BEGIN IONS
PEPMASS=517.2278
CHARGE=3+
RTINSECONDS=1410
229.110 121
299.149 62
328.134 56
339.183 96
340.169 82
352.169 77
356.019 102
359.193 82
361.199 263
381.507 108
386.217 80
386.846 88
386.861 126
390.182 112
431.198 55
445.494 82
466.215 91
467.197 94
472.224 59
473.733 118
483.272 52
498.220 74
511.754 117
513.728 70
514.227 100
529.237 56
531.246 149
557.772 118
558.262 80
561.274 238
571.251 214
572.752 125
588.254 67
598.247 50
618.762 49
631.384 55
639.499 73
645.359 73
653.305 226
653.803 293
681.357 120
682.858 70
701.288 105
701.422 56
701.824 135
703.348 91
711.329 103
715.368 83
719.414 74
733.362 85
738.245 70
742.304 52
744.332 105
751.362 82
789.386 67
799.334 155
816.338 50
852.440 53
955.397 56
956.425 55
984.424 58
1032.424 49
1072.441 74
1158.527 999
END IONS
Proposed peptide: EDFPDRNDAEWR (0.99)
Mass error: +1.4 ppm
Intensity explained: 40%
Bonds covered: 6 of 11
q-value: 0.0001
From protein: Succinate dehydrogenase flavoprotein subunit (sdhA, Q57AZ4)
Species: Brucella abortus
Neutral mass: 1548.662 Da
Order taken from the database: E1-D2, R6-D8, A9-E10, W11-R12
Annotated peaks: 361.20 -> y2, 561.27 -> y4, 473.73 -> y7²⁺, 531.25 -> y8²⁺, 1158.53 -> y9, 386.85 -> y9³⁺, 653.31 -> y10²⁺, 472.22 -> y3-H2O, 571.25 -> y9-NH3²⁺, 701.82 -> y11-H2O²⁺, 742.30 -> b6-H2O, 653.80 -> y10²⁺ iso1

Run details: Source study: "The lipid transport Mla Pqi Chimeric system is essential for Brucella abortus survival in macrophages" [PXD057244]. Organism of origin: Brucella abortus. The study characterises Mpc, a lipid transport complex with homology to the Mla and Pqi systems, in Brucella abortus, looking at its roles in envelope stress tolerance, macrophage survival and outer membrane vesicle lipid composition. This proteomics dataset is a Strep-tag pull-down of MpcA from a strain carrying chromosomal MpcA-StrepTag, used to identify its interaction partners. Sample conditions: material: cell lysate; extract: Strep-tag affinity pull-down of MpcA (MagStrep XT beads). The digestion used trypsin. MS/MS acquired on timsTOF Pro.